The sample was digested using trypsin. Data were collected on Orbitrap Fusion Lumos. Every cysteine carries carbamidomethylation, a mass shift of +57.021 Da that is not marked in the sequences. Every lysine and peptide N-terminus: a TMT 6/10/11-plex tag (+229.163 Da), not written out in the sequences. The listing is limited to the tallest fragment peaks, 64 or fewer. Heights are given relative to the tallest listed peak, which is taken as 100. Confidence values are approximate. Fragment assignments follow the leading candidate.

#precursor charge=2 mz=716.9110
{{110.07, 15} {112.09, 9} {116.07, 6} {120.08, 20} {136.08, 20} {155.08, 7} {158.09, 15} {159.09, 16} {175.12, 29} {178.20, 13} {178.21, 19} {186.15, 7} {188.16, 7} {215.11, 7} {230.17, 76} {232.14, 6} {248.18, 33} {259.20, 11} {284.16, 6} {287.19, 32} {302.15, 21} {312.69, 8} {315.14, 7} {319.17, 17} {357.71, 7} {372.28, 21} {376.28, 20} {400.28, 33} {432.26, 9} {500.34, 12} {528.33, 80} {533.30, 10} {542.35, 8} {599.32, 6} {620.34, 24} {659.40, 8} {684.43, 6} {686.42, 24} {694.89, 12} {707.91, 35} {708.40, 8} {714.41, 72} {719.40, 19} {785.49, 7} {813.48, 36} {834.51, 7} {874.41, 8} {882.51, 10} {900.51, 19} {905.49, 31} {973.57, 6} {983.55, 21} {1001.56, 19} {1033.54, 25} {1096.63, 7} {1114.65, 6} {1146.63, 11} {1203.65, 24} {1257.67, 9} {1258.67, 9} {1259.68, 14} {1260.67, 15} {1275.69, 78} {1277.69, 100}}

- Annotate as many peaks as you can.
  y1 = 175.12, y2 = 232.14, y3 = 319.17, y4 = 432.26, y5 = 533.30, y6 = 620.34, y7 = 719.40, y8 = 905.49, y9 = 1033.54, y10 = 1146.63, b1 = 287.19, b2 = 400.28, b3 = 528.33, b4 = 714.41, b5 = 813.48, b6 = 900.51, b7 = 1001.56, b8 = 1114.65, y1-NH3 = 158.09, y2-NH3 = 215.11, y3-NH3 = 302.15, b6-H2O = 882.51, b7-H2O = 983.55, b8-H2O = 1096.63, a1 = 259.20, a2 = 372.28, a3 = 500.34, a4 = 686.42, a5 = 785.49, precursor-H2O++ = 707.91, precursor-NH3++ = 708.40, int. QW = 315.14, Imm-R-NH3 = 112.09, Imm-W = 159.09, cleaved tag = 230.17

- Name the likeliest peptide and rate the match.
  GLQWVSTISGR - high